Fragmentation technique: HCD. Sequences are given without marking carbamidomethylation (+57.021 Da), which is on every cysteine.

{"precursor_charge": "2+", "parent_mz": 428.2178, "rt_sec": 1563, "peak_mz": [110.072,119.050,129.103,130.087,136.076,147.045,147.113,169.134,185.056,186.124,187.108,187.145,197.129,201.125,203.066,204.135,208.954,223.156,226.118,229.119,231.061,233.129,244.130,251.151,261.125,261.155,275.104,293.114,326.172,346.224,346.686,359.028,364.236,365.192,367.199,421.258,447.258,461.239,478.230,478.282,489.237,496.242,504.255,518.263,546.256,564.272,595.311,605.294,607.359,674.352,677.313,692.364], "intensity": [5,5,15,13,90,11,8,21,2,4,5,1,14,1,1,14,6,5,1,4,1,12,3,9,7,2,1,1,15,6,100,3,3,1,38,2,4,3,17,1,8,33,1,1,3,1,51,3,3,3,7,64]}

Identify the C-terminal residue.
K, lysine.

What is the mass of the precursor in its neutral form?
854.421 Da, i.e. (m/z − 1.00728) × 2.

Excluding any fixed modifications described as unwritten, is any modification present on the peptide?
No, none to report.

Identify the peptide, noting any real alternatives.
YPVEYGK [0.99]

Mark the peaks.
mz,ion
147.11,y1 +K
204.14,y2 +G
367.20,y3 +Y
496.24,y4 +E
595.31,y5 +V
692.36,y6 +P
346.69,y6²⁺
261.13,b2 +YP
489.24,b4 +VE
129.10,y1-H2O
130.09,y1-NH3
186.12,y2-H2O
187.11,y2-NH3
478.23,y4-H2O
674.35,y6-H2O
233.13,a2
461.24,a4
169.13,internal-PV-CO
197.13,internal-PV
201.13,internal-VE-CO
229.12,internal-VE
275.10,internal-EY-H2O
293.11,internal-EY
326.17,internal-PVE
546.26,internal-PVEYG
136.08,imm(Y)

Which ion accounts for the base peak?
m/z 346.686 is identified as y6²⁺, representing the last 6 residues (PVEYGK), charge 2+.

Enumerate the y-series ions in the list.
y1, y2, y3, y4, y5 and y6.

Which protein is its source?
cGMP-dependent protein kinase 1 (PRKG1, Q13976), residues 120 to 126.